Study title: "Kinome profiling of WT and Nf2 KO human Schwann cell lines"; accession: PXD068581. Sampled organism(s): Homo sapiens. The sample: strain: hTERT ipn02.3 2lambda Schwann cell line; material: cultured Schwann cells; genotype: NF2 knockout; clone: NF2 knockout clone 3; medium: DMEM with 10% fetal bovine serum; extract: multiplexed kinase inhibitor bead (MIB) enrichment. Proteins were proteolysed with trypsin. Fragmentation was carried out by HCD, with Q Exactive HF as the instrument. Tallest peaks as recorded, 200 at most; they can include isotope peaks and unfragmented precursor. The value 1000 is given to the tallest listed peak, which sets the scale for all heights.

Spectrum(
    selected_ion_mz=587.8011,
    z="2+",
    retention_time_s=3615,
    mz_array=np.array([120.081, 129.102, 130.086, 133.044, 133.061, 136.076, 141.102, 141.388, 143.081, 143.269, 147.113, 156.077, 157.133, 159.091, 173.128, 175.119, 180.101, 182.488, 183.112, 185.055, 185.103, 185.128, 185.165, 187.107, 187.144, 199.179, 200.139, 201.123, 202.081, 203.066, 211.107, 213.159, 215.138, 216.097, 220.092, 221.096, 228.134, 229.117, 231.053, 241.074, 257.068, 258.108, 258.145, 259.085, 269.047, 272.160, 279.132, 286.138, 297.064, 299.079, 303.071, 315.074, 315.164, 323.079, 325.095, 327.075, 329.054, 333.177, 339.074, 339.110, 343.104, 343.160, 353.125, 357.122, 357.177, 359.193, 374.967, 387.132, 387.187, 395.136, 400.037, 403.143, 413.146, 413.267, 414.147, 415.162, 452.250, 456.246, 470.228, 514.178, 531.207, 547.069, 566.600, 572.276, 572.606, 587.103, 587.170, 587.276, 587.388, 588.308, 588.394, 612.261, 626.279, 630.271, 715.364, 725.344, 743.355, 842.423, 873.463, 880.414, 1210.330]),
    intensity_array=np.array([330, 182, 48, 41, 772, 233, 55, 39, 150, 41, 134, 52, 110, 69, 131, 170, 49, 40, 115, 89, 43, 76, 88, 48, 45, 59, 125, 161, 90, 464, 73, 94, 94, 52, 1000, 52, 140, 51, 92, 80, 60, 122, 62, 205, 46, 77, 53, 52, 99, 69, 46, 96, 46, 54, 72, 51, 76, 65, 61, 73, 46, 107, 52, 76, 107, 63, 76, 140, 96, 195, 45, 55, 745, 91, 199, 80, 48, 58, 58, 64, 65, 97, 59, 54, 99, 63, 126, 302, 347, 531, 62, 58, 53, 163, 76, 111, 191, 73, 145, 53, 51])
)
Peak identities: 133.061 -> y1 +N; 220.092 -> y2 +S; 333.177 -> y3 +I; 228.134 -> b2 +VQ; 357.177 -> b3 +E; 630.271 -> b6 +TGD; 743.355 -> b7 +I; 842.423 -> b8 +V; 202.081 -> y2-H2O; 203.066 -> y2-NH3; 315.164 -> y3-H2O; 211.107 -> b2-NH3; 612.261 -> b6-H2O; 725.344 -> b7-H2O; 200.139 -> a2; 715.364 -> a7; 286.138 -> int GDI; 387.187 -> int TGDI; 403.143 -> int ETGD; 221.096 -> y2 isotope
Best candidate: VQETGDIVISN
Estimated probability: 0.99
Modifications: none; Mass error: -0.1 ppm; Intensity explained: 31%; Bonds covered: 7 of 10; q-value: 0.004; Source protein: Peroxisomal multifunctional enzyme type 2 (HSD17B4, P51659); Species: Homo sapiens; Specificity: one end was not made by the enzyme